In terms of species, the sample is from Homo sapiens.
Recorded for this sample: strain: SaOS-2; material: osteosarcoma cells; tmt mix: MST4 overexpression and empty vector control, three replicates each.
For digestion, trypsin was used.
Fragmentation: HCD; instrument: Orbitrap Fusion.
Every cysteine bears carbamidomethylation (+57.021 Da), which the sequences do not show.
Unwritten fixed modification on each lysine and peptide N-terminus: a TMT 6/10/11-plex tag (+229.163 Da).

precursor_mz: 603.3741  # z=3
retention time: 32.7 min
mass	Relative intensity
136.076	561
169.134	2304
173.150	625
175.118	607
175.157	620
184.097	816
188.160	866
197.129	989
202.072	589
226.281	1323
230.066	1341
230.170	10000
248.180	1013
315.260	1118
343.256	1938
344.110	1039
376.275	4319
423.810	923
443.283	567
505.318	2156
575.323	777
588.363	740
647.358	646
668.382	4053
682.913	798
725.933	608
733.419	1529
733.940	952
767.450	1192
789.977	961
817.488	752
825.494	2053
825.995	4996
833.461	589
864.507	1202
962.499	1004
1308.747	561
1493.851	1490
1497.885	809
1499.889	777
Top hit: LTSTSNELKK - almost certain
Chemical formula: C71[13C]12H145N16[15N]3O24
Calculated mass: 1807.1023 Da
Mass error: -1.0 ppm
Bond coverage: 5 of 9
Neutral mass: 1807.100 Da
What each peak is:
m/z 230.170: tag ion
m/z 315.260: a1
m/z 343.256: b1
m/z 376.275: y1
m/z 423.810: y3++
m/z 682.913: y8++
m/z 833.461: b6
m/z 962.499: b7